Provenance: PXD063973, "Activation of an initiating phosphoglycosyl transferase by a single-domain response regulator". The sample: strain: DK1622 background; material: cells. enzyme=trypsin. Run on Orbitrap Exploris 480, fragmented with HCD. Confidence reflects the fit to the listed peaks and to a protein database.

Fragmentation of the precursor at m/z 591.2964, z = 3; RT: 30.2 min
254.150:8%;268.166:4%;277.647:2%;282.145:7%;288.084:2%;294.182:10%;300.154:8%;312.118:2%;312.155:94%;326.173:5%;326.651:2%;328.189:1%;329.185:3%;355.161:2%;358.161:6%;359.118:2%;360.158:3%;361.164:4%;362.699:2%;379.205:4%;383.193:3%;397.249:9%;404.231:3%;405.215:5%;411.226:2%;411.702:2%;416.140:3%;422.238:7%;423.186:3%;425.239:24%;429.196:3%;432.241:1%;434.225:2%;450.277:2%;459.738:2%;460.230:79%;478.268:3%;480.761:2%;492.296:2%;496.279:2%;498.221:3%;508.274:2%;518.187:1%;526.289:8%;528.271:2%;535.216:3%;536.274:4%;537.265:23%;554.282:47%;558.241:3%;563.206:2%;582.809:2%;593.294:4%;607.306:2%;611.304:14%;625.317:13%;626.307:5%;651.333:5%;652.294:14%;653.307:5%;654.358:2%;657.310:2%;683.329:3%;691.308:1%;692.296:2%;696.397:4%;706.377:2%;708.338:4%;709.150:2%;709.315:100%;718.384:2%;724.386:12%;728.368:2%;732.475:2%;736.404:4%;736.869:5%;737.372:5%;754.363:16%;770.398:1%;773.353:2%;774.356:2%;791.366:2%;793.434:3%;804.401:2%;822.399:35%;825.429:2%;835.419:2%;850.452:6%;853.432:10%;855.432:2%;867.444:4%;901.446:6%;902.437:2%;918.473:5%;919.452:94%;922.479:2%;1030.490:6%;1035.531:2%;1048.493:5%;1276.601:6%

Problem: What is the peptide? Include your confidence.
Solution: EAVPVDLEPLGN(deam)DQFK
Probability: 0.99

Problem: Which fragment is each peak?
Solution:
m/z 268.166: internal AVP
m/z 282.145: b3-18
m/z 288.084: internal GN(deam)D
m/z 294.182: y2
m/z 300.154: b3
m/z 312.155: internal PVD
m/z 326.651: y5(2+)
m/z 328.189: internal VDL
m/z 355.161: y6(2+)
m/z 358.161: internal DLE
m/z 359.118: internal N(deam)DQ
m/z 383.193: internal PLGN(deam)
m/z 404.231: y3-18
m/z 405.215: y3-17
m/z 411.226: internal VPVD
m/z 411.702: y7(2+)
m/z 416.140: internal GN(deam)DQ
m/z 422.238: y3
m/z 425.239: internal PVDL
m/z 460.230: y8(2+)
m/z 478.268: b5-18
m/z 496.279: b5
m/z 498.221: internal PLGN(deam)D
m/z 537.265: y4
m/z 554.282: internal PVDLE
m/z 593.294: b6-18
m/z 611.304: b6
m/z 651.333: internal PVDLEP
m/z 652.294: y5
m/z 691.308: y6-18
m/z 692.296: y6-17
m/z 696.397: a7
m/z 706.377: b7-18
m/z 709.315: y6
m/z 724.386: b7
m/z 736.869: y13(2+)
m/z 737.372: y13(2+) isotope
m/z 822.399: y7
m/z 825.429: a8
m/z 835.419: b8-18
m/z 853.432: b8
m/z 901.446: y8-18
m/z 919.452: y8
m/z 1030.490: y9-18
m/z 1048.493: y9
m/z 1276.601: y11

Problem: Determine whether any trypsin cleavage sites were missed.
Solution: No, none.

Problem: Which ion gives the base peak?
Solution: mz=709.315; ion=y6; description=the last 6 residues (GNDQFK), charge 1+